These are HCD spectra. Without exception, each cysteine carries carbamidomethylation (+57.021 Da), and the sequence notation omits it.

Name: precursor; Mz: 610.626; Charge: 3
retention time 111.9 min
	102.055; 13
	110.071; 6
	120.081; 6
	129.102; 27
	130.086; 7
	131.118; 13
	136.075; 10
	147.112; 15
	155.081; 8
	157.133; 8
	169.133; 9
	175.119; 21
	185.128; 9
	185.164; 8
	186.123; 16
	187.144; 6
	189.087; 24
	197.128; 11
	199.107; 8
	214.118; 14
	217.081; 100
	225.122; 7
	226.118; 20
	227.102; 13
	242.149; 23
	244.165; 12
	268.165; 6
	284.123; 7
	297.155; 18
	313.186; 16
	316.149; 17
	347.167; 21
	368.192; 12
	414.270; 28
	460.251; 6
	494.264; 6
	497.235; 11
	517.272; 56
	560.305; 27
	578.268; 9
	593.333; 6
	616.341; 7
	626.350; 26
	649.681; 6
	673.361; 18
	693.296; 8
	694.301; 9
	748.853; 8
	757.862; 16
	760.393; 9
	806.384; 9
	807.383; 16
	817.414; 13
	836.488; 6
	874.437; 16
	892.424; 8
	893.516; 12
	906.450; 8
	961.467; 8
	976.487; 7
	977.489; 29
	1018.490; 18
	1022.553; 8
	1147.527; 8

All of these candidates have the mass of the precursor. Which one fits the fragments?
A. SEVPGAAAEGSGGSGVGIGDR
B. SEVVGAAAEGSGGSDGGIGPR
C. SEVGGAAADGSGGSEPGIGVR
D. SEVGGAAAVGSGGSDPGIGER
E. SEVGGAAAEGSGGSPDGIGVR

The answer is SEVPGAAAEGSGGSGVGIGDR, option A.

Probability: 99%
Explained peaks:
* 102.055 = E immonium
* 155.081 = int. PG
* 169.133 = int. VP-CO
* 175.119 = y1
* 189.087 = a2
* 197.128 = int. VP
* 214.118 = int. AAA
* 217.081 = b2
* 226.118 = int. PGA
* 297.155 = int. PGAA
* 316.149 = b3
* 347.167 = y3
* 368.192 = int. PGAAA
* 460.251 = y4
* 497.235 = int. PGAAAE
* 517.272 = y5
* 616.341 = y6
* 673.361 = y7
* 748.853 = y18-H2O++
* 757.862 = y18++
* 760.393 = y8
* 817.414 = y9
* 874.437 = y10
* 961.467 = y11
* 1018.490 = y12
* 1147.527 = y13
Probable co-eluting peptide: IQAVIDSGVCR [z=2] - b2 242.149, b3 313.186, y5 578.268, y6 693.296, y7 806.384, y9 976.487